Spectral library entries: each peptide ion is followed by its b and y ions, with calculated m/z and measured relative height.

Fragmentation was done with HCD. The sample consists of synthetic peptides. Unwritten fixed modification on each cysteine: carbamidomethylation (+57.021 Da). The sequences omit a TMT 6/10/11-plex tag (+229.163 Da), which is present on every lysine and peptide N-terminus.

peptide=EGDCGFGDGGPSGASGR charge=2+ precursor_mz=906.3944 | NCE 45
175.119 41 y1;
232.140 9 y2;
319.172 14 y3;
359.213 40 b1;
373.183 6 y9++;
390.210 5 y4;
416.234 15 b2;
447.231 12 y5;
531.261 72 b3;
631.316 12 y7;
688.337 8 y8;
691.292 20 b4;
745.359 100 y9;
748.313 35 b5;
895.382 8 b6;
952.403 4 b7;
1064.476 4 y12;
1067.430 17 b8;
1124.452 5 b9;
1181.473 7 b10

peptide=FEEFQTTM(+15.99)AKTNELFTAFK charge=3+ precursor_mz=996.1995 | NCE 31
376.276 97 y1;
377.239 50 b1;
478.294 9 y6++;
506.281 62 b2;
523.344 82 y2;
594.381 67 y3;
635.324 82 b3;
695.429 94 y4;
782.392 49 b4;
828.990 35 y10++;
842.497 100 y5;
844.442 66 b10++;
864.508 47 y11++;
894.966 42 b11++;
910.451 56 b5;
938.026 18 y12++;
955.581 72 y6;
988.550 18 y13++;
1011.498 31 b6;
1016.509 60 b13++;
1039.074 33 y14++;
1073.051 60 b14++;
1084.624 36 y7;
1103.103 26 y15++;
1112.546 23 b7;
1146.585 50 b15++;
1176.637 39 y16++;
1197.109 27 b16++;
1198.667 52 y8;
1232.627 28 b17++;
1241.159 26 y17++;
1259.582 7 b8;
1299.715 53 y9;
1305.680 27 y18++;
1306.161 44 b18++;
1330.619 8 b9

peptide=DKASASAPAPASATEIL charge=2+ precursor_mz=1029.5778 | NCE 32
132.102 4 y1;
245.186 11 y2;
345.197 13 b1;
374.229 1 y3;
475.276 1 y4;
546.313 4 y5;
593.845 14 b8++;
629.364 100 b9++;
677.890 8 b10++;
702.455 4 b2;
713.409 42 b11++;
756.925 34 b12++;
773.492 8 b3;
792.443 25 b13++;
801.435 14 y8;
842.967 25 b14++;
860.524 5 b4;
872.472 1 y9;
907.488 44 b15++;
931.561 11 b5;
964.030 10 b16++;
969.525 6 y10;
1018.593 18 b6;
1040.562 1 y11;
1089.630 49 b7;
1186.683 4 b8;
1257.720 48 b9;
1425.810 5 b11;
1512.842 2 b12;
1583.879 2 b13

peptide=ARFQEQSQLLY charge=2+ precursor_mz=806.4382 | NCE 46
182.081 29 y1;
295.165 6 y2;
301.207 40 b1;
431.243 77 b5++;
457.308 38 b2;
495.272 80 b6++;
538.788 54 b7++;
602.817 26 b8++;
604.377 78 b3;
732.435 26 b4;
861.478 100 b5;
989.537 48 b6;
1076.569 71 b7;
1204.627 26 b8

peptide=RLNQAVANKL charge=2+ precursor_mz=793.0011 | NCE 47
386.271 100 b1;
387.258 8 y5++;
489.360 39 y2;
499.355 27 b2;
603.403 33 y3;
613.398 92 b3;
674.440 49 y4;
741.457 29 b4;
773.508 16 y5;
812.494 18 b5;
844.545 14 y6;
982.600 18 b7;
1096.642 39 b8

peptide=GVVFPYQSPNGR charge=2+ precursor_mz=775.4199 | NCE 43
175.119 21 y1;
232.140 10 y2;
287.192 69 b1;
386.260 100 b2;
443.236 25 y4;
485.328 84 b3;
530.268 16 y5;
632.397 67 b4;
658.327 6 y6;
729.450 3 b5;
821.390 6 y7;
892.513 9 b6;
918.443 28 y8;
1020.572 3 b7;
1065.511 14 y9;
1164.580 7 y10;
1263.648 2 y11

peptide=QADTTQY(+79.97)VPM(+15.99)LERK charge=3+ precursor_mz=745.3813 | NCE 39
266.692 35 y2++;
331.213 16 y3++;
358.229 73 b1;
376.276 54 y1;
387.755 42 y4++;
429.266 36 b2;
509.799 21 y6++;
532.377 7 y2;
544.293 100 b3;
559.334 5 y7++;
645.341 29 b4;
661.419 4 y3;
746.388 32 b5;
845.925 6 y11++;
874.447 52 b6;
938.958 4 y13++;
1018.592 10 y6;
1117.476 18 b7;
1216.545 9 b8

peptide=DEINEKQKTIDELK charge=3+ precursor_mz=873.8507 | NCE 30
345.197 100 b1;
376.276 100 y1;
474.240 40 b2;
489.360 40 y2;
618.402 80 y3;
733.429 20 y4;
836.995 40 b8++;
887.519 20 b9++;
895.571 20 y9++;
1001.575 100 b11++;
1066.096 20 b12++;
1138.177 20 y13++

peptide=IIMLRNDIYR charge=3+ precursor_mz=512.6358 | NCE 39
175.119 36 y1;
338.182 8 y2;
343.254 18 b1;
418.722 1 y6++;
428.786 8 b5++;
451.266 34 y3;
456.338 32 b2;
475.264 2 y7++;
485.807 4 b6++;
540.785 2 y8++;
543.321 100 b7++;
566.293 8 y4;
587.379 25 b3;
597.327 11 y9++;
599.863 17 b8++;
680.336 16 y5;
681.394 12 b9++;
700.463 6 b4

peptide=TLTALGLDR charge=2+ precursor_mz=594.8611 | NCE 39
175.119 100 y1;
290.146 4 y2;
331.218 26 b1;
403.230 2 y3;
444.302 16 b2;
460.251 7 y4;
545.350 20 b3;
573.336 15 y5;
616.387 41 b4;
644.373 7 y6;
729.471 16 b5;
745.420 13 y7;
786.492 29 b6;
858.504 12 y8;
899.576 5 b7;
1014.603 14 b8